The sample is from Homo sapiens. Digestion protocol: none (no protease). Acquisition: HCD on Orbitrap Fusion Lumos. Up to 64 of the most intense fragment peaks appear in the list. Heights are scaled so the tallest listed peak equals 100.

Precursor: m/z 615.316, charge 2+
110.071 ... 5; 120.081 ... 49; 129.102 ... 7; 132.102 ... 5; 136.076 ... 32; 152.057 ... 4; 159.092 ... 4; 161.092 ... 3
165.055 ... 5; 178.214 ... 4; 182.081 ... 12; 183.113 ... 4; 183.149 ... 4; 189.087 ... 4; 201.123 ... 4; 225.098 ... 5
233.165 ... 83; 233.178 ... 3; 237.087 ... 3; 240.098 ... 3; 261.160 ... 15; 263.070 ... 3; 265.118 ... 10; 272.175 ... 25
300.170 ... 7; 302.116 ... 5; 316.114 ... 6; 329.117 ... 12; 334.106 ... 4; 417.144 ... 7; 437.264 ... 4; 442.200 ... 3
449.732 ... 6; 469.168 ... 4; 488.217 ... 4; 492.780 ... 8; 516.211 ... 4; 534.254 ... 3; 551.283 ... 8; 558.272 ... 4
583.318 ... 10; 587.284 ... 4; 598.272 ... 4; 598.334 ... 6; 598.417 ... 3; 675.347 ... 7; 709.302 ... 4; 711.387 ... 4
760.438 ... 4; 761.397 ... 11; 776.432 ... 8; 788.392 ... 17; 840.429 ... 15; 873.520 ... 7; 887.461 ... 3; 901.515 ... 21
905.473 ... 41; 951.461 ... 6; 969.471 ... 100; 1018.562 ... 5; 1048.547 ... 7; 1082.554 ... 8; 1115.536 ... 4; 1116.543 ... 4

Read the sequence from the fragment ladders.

The precursor m/z of 615.316 at charge 2+ translates to a neutral mass of 1228.617 Da.

Series: y; read from: C-terminus; start: water plus a proton (19.018):
y1 182.081: +163.063 = Y
y2 329.117: +147.036 = M(+15.99)
y3 442.200: +113.083 = L/I
y5 711.387: +269.187 = possibly L/I + R (order not shown)
y6 840.429: +129.042 = E
y7 969.471: +129.042 = E
y8 1082.554: +113.083 = L/I
Subtracting the last y ion from MH+: 147.07 = F

The b-ion series, read from the N-terminus, with a start of 1.007 (one proton):
b2 261.160: +260.153 = possibly F + L/I (order not shown)
b? 675.347: +414.187 = a gap, not read here
b? 901.515: +226.168 = a mass that would fit L/I + L/I
b? 1048.547: +147.032 = M(+15.99)
Gap between the last b ion and the whole peptide (MH+, less water): 163.07 = Y

b 675.347 plus y 711.387 differs from the neutral mass plus two protons by 156.10 = R
b 675.347 plus y 442.200 differs from the neutral mass plus two protons by 113.09 = L/I

Match = FIEERLLM(ox)Y, mass (calc.) = 1228.616 Da. The steps do not tell L from I, so the letters chosen there are not shown by the ladders.

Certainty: 99%
Ions assigned: [(182.081, "y1"), (329.117, "y2"), (442.200, "y3"), (711.387, "y5"), (840.429, "y6"), (969.471, "y7"), (1082.554, "y8"), (261.160, "b2"), (675.347, "b5"), (901.515, "b7"), (1048.547, "b8"), (265.118, "y2-CH4SO"), (776.432, "y6-CH4SO"), (905.473, "y7-CH4SO"), (951.461, "y7-H2O"), (1018.562, "y8-CH4SO"), (233.165, "a2"), (873.520, "a7"), (583.318, "parent-CH4SO^2"), (120.081, "immonium F"), (136.076, "immonium Y")]